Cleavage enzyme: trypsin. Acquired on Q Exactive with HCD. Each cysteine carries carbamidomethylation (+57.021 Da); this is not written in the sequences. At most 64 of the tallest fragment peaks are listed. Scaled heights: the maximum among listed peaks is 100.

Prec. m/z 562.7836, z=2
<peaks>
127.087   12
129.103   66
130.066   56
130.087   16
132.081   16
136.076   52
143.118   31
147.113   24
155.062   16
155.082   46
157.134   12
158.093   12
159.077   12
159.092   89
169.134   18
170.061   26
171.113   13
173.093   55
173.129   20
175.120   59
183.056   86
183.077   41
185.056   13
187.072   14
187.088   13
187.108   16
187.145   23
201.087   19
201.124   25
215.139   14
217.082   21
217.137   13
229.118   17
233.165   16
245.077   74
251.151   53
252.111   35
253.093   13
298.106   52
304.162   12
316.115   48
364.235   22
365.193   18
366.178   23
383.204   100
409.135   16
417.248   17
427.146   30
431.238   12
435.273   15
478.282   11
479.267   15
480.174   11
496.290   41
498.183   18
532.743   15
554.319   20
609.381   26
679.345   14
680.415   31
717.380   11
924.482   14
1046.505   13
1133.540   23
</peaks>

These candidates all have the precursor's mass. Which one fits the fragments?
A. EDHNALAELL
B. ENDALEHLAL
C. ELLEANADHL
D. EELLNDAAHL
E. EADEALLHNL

The answer is E, EADEALLHNL. Matched fragment ions of the b and y series: 1 for A, 0 for B, 0 for C, 0 for D and 7 for E.

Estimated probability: 0.99
Fragment annotation: y3 +HNL 383.204, y4 +L 496.290, y5 +L 609.381, y6 +A 680.415, y8 +DE 924.482, b2 +EA 201.087, b3 +D 316.115, y2-NH3 229.118, y3-H2O 365.193, y3-NH3 366.178, y4-H2O 478.282, y4-NH3 479.267, b2-H2O 183.077, b3-H2O 298.106, b4-H2O 427.146, b5-H2O 498.183, a2 173.093, internal LLH 364.235, internal ALLH 435.273